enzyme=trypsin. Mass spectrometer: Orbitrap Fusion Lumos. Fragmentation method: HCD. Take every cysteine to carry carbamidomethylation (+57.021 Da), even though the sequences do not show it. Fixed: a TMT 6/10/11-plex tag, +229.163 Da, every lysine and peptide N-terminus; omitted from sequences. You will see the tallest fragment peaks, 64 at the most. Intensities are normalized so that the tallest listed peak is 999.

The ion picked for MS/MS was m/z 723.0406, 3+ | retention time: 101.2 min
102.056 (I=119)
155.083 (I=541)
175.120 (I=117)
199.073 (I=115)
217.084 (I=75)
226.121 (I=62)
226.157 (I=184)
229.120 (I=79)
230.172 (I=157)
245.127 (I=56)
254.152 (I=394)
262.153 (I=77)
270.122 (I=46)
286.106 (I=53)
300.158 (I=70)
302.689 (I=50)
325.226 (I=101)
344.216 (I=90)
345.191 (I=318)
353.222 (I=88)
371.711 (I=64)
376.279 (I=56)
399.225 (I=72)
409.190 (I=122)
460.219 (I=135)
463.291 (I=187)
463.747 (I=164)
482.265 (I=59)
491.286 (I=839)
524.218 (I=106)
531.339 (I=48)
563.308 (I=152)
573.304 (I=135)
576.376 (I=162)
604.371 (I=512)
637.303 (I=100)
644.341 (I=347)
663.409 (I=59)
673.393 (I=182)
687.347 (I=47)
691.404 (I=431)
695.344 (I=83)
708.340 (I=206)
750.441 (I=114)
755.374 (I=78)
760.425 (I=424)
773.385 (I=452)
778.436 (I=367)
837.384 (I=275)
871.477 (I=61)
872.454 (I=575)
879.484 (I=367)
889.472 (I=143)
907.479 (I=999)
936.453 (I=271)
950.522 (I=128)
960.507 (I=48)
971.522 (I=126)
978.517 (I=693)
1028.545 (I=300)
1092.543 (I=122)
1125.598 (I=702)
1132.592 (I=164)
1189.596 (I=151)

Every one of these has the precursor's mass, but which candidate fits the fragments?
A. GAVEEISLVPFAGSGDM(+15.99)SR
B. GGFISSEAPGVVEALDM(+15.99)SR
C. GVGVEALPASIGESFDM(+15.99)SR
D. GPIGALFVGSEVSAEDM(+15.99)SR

(B)
Matched b and y ions by option: 4 for A, 19 for B, 4 for C and 4 for D.

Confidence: almost certain, 99%
Peak annotations: Imm-E = 102.056; internal-PG = 155.083; y1 = 175.120; internal-SE-H2O = 199.073; internal-SE = 217.084; internal-APG = 226.121; internal-VE = 229.120; cleaved tag = 230.172; y2-NH3 = 245.127; internal-PGV = 254.152; y2 = 262.153; internal-VEA = 300.158; b2 = 344.216; y3-CH4SO = 345.191; internal-PGVV = 353.222; internal-VVEA = 399.225; y3 = 409.190; y8-NH3++ = 460.219; a3 = 463.291; internal-PGVVE = 482.265; b3 = 491.286; y4 = 524.218; y5-CH4SO = 573.304; a4 = 576.376; b4 = 604.371; y5 = 637.303; y6-CH4SO = 644.341; a5 = 663.409; b5-H2O = 673.393; b5 = 691.404; y13++ = 695.344; y6 = 708.340; a6 = 750.441; b6-H2O = 760.425; y7-CH4SO = 773.385; b6 = 778.436; y7 = 837.384; y8-CH4SO = 872.454; a7 = 879.484; b7-H2O = 889.472; b7 = 907.479; y8 = 936.453; a8 = 950.522; b8-H2O = 960.507; y9-CH4SO = 971.522; b8 = 978.517; y10-CH4SO = 1028.545; y10 = 1092.543; y11-CH4SO = 1125.598; b10 = 1132.592; y11 = 1189.596